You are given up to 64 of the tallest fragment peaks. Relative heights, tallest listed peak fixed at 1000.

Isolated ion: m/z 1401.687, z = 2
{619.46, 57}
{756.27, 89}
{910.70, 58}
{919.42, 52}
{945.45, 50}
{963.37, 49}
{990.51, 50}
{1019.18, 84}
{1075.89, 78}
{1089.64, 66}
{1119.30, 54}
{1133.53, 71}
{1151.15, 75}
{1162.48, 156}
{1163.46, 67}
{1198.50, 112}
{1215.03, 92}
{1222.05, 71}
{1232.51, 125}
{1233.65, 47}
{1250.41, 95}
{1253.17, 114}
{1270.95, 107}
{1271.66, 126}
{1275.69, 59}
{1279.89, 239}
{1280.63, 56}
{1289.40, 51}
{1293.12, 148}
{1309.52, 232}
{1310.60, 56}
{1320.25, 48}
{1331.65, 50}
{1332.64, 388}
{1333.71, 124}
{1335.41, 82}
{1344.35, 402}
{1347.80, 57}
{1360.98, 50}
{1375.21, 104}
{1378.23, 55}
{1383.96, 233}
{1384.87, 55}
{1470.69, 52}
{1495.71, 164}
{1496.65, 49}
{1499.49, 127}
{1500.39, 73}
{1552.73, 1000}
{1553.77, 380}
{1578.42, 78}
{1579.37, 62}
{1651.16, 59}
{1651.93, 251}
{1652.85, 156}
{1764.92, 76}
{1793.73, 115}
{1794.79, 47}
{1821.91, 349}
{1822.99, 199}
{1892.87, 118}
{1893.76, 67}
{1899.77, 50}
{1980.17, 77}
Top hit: DEYSASLGSAGLVGYGINYEHYIVPK 0.99
Monoisotopic mass: 2801.3548 Da; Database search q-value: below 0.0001
Ion assignments: {"y5": 619.46, "y6": 756.27, "b10-H2O": 963.37, "y18++": 990.51, "y19++": 1019.18, "b12-H2O": 1133.53, "y9": 1162.48, "y9 M+1": 1163.46, "y23++": 1198.50, "b13-H2O": 1232.51, "b13-H2O M+1": 1233.65, "b13": 1250.41, "y10": 1275.69, "y24++": 1279.89, "y11": 1332.64, "y11 M+1": 1333.71, "y25++": 1344.35, "b15": 1470.69, "y12": 1495.71, "y12 M+1": 1496.65, "y13": 1552.73, "y13 M+1": 1553.77, "y14": 1651.93, "y14 M+1": 1652.85, "y15": 1764.92, "y16": 1821.91, "y16 M+1": 1822.99, "y17": 1892.87, "y17 M+1": 1893.76, "b19-H2O": 1899.77}

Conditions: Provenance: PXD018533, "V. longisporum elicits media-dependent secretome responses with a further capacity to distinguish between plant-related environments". The sample was taken from Verticillium longisporum. Sample conditions: strain: Vl43; material: culture supernatant (exoproteome); medium: simulated xylem medium; time: 4 days in test medium after 4 days pre-culture. Digestion enzyme: trypsin. The peptide ions were fragmented by CID; the mass spectrometer was LTQ Orbitrap Velos. MS2 resolution: low (0.5 m/z tolerance).